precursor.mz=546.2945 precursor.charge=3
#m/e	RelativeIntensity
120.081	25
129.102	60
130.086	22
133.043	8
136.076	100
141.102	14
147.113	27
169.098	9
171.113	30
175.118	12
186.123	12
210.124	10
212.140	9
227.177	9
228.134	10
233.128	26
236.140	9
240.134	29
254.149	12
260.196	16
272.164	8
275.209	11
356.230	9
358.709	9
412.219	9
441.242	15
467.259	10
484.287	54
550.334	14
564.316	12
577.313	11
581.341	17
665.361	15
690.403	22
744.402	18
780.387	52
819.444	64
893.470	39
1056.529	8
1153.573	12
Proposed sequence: [+57.0215]-AKVQPYLDDFQKK
ID confidence: low
Lower-ranked matches: AK[+57.0215]VQPYLDDFQKK - very low
The fragments leave the site open.
Marked peaks, taking the likeliest candidate:
immonium Y 136.08
y1-18 129.10
b4 484.29
y6 780.39
y7 893.47
b2-17 240.13
y1 147.11
b2-18(2+) 120.08
y1-17 130.09
b6 744.40
b5 581.34
y5 665.36
y4 550.33
b5-17 564.32
y2 275.21
b4-17 467.26
internal-VQ 228.13
b3 356.23
y8 1056.53

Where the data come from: The sample originates from Homo sapiens. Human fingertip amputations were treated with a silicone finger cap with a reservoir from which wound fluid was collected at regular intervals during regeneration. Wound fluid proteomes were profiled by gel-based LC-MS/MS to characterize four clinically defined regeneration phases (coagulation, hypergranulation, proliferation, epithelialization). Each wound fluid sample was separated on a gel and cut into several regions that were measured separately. Sample details: material: wound fluid; clinical group: fingertip amputation wound; treatment: silicone finger cap. Proteins were proteolysed with trypsin. Which instrument? Q Exactive HF.